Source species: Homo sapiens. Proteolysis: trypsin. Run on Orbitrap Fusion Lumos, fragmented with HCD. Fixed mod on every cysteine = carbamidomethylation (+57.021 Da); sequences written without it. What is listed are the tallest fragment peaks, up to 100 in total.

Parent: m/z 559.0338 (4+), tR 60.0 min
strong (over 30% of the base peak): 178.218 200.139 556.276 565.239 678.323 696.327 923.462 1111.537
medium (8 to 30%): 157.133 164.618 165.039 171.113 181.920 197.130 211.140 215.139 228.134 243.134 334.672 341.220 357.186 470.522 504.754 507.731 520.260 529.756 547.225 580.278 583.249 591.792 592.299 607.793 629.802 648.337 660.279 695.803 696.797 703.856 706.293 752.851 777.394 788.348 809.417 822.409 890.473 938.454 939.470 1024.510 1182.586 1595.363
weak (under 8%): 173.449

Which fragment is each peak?
| m/z | ion |
|---|---|
| 215.139 | internal-LE-CO |
| 243.134 | internal-LE |
| 556.276 | y9^2 |
| 565.239 | b6-H2O |
| 580.278 | y5 |
| 583.249 | b6 |
| 591.792 | y10^2 |
| 648.337 | y11^2 |
| 678.323 | b7-H2O |
| 696.327 | b7 |
| 703.856 | y12-H2O^2 |
| 809.417 | b8 |
| 822.409 | y6 |
| 923.462 | y7 |
| 938.454 | b9 |
| 939.470 | y17-H2O^2 |
| 1024.510 | y8 |
| 1111.537 | y9 |
| 1182.586 | y10 |

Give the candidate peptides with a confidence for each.
#1 AEHASSLLELASTTK[GG]CSSVK (secure, 99%)